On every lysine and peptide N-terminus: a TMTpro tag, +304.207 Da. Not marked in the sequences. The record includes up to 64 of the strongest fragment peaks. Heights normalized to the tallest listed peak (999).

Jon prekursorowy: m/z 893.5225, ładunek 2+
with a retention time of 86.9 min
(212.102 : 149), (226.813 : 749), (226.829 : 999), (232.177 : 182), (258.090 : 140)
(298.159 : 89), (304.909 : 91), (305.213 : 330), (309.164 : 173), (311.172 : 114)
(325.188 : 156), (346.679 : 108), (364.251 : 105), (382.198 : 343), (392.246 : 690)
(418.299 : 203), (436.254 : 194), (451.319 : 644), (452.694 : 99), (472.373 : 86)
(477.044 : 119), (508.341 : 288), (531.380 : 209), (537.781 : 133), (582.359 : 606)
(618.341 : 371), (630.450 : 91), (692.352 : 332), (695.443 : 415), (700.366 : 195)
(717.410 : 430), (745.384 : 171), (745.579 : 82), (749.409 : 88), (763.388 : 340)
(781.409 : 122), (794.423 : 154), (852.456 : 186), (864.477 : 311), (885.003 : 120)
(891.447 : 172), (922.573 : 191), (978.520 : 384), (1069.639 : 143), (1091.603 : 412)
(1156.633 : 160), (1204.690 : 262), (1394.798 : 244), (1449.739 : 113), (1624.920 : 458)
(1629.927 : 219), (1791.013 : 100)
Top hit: SPEVFNLIMK
ID confidence: 99%
PTMs: only the fixed ones
Elemental formula: C70[13C]14H138N14[15N]4O21S
Share of listed intensity explained: 44%
Cleavages seen: 8 of 9
Residues whose order the peaks leave open: P2-E3
Fragment ions: intact tag = 305.213 | a1 = 364.251 | b1 = 392.246 | y1 = 451.319 | y2 = 582.359 | b3 = 618.341 | y3 = 695.443 | internal PEVFNL = 700.366 | b4 = 717.410 | b5 = 864.477 | parent-NH3 2+ = 885.003 | y5 = 922.573 | b6 = 978.520 | y6 = 1069.639 | b7 = 1091.603 | b8 = 1204.690 | y9 = 1394.798

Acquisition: Proteolysis: trypsin. Instrument = Orbitrap Fusion Lumos.